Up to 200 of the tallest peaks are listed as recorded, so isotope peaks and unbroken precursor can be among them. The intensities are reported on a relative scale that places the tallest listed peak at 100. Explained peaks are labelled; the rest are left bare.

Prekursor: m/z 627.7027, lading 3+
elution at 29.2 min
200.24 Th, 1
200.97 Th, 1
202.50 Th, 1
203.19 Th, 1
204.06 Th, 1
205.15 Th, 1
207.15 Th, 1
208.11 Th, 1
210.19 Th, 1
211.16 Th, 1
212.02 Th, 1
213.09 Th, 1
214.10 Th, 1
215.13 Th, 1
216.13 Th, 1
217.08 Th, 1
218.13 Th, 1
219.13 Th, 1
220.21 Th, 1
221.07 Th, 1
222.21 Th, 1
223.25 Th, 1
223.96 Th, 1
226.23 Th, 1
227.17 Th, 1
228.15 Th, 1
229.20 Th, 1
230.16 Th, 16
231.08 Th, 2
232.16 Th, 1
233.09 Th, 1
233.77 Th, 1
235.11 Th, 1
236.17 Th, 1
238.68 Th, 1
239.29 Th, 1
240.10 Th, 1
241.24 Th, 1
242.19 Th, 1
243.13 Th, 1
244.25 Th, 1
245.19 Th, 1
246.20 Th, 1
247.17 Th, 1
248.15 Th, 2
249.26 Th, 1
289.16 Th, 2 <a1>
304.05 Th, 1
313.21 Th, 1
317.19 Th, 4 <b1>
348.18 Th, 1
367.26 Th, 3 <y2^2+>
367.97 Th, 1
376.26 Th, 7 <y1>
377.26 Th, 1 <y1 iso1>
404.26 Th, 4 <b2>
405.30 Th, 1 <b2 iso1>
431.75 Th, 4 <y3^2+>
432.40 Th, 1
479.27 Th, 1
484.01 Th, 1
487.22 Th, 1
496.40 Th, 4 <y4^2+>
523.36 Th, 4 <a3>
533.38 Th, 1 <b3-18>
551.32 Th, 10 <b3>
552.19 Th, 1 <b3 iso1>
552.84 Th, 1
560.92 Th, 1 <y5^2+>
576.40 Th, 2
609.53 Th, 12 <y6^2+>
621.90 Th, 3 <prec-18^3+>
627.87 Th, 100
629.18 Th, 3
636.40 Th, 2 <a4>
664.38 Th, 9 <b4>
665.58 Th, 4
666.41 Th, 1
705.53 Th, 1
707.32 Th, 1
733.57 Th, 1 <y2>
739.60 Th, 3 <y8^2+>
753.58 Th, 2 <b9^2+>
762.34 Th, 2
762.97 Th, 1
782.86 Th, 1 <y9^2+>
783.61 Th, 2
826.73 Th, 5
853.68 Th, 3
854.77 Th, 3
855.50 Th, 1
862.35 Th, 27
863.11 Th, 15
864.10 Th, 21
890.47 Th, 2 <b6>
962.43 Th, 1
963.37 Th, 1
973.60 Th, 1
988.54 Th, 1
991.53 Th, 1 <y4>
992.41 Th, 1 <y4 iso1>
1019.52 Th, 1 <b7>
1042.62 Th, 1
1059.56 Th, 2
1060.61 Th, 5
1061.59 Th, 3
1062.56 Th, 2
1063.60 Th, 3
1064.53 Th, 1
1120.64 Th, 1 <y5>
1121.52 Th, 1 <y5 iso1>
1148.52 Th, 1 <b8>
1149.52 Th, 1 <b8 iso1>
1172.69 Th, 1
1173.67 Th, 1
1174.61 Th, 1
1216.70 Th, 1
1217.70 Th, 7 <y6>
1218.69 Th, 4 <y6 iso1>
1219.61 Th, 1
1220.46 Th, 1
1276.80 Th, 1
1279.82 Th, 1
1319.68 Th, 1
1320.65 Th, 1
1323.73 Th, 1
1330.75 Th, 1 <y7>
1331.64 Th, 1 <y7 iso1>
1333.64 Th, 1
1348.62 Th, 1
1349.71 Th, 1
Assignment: [+229.1629]-SSFLPEEEK[+229.1629]K[+229.1629] (confidence 99%)
PTMs: a TMT 6/10/11-plex tag on the N-terminus, a TMT 6/10/11-plex tag on K9 and a TMT 6/10/11-plex tag on K10; Mass error: -0.0 ppm; Explained intensity: 28%; Cleavages seen: 9 of 9; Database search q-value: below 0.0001; Protein match: Adenosine deaminase (Ada, P03958); Protein's organism: Mus musculus; Stretches of unproven order: none

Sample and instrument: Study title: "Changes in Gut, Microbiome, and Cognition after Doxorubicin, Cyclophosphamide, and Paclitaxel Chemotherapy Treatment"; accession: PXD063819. The sample analysed here came from Mus musculus. Proteins were cut into peptides with trypsin. Spectrometer: Orbitrap Eclipse. MS2 resolution: low (0.5 m/z tolerance).